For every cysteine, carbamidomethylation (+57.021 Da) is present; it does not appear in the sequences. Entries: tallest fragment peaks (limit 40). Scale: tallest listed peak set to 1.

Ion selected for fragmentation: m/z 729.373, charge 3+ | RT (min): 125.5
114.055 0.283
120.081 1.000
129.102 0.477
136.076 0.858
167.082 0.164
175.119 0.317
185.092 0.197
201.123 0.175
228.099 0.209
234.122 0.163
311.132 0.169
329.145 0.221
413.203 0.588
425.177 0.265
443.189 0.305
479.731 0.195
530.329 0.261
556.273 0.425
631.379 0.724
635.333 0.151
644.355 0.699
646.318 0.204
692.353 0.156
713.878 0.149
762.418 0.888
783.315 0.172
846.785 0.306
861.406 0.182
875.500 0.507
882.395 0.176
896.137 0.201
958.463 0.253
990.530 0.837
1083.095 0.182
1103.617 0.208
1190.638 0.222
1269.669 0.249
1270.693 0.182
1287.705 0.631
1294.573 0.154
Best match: [Acetyl]-ANTNLEDVPSLDLMTELLR - almost certain
Modified residues: acetylation on the N-terminus
Bond coverage: 14 of 18
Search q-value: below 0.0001
Observed mass: 2185.097 Da
Annotated peaks:
ion	m/z
y1	175.119
y4	530.329
y5	631.379
y6	762.418
y7	875.500
y8	990.530
y9	1103.617
y10	1190.638
y11	1287.705
y11^2	644.355
b1	114.055
b2	228.099
b3	329.145
b4	443.189
b5	556.273
b3-H2O	311.132
b4-H2O	425.177
b7-NH3	783.315
b8-NH3	882.395
b12-NH3	1294.573
PS-H2O internal	167.082
PS internal	185.092
SL internal	201.123
PSLD internal	413.203

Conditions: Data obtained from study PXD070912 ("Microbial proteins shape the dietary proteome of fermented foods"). Bead-beating lysis in 5% SDS, S-Trap digestion with trypsin, 1 µg peptides on 75 cm PepMap C18 nanoLC, 140 min gradient, Orbitrap Exploris 480 DDA top-15. The sample: material: tempeh; extract: SDS lysate, S-Trap tryptic peptides. Cleaved with trypsin. MS/MS on Orbitrap Exploris 480, fragmentation by HCD.